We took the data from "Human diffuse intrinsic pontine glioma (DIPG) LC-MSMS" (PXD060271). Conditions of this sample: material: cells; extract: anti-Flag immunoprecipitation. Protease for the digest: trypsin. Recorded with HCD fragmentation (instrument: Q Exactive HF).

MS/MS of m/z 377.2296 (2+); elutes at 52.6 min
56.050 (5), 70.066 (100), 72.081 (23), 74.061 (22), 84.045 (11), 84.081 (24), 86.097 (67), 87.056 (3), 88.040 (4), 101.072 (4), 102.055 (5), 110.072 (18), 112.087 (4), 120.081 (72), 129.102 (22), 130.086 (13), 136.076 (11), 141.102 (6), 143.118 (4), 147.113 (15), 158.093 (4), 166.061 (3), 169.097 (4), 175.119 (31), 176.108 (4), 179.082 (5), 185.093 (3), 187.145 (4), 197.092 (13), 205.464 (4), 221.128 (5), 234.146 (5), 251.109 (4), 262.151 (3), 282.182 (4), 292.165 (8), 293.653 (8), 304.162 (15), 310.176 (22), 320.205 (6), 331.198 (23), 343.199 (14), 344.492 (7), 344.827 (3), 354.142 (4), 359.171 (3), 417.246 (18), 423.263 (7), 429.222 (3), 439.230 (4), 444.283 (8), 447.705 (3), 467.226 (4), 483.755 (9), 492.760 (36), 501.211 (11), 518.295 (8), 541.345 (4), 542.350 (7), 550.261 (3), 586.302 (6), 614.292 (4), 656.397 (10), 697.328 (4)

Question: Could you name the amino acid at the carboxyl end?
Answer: That is lysine (K).

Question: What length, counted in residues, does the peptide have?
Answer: Peptide length = 7 residues.

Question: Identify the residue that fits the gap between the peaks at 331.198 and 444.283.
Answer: The spacing of 113.085 matches leucine or isoleucine (L/I), whose residue mass is 113.084.

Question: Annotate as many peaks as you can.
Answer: 147.11 y1 +K, 234.15 y2 +S, 331.20 y3 +P, 444.28 y4 +L, 310.18 b3 +[Acetyl]-GLP, 423.26 b4 +L, 129.10 y1-H2O, 130.09 y1-NH3, 292.17 b3-H2O, 282.18 a3, 70.07 imm P, 84.08 imm K-NH3, 86.10 imm L/I

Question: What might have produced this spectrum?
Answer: [Acetyl]-GLPLPSK (almost certain, 98%)

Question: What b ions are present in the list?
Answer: b3 and b4.

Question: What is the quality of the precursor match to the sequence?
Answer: The calculated m/z comes out at 377.2289, for an error of +1.9 ppm.

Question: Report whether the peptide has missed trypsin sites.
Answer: No missed sites.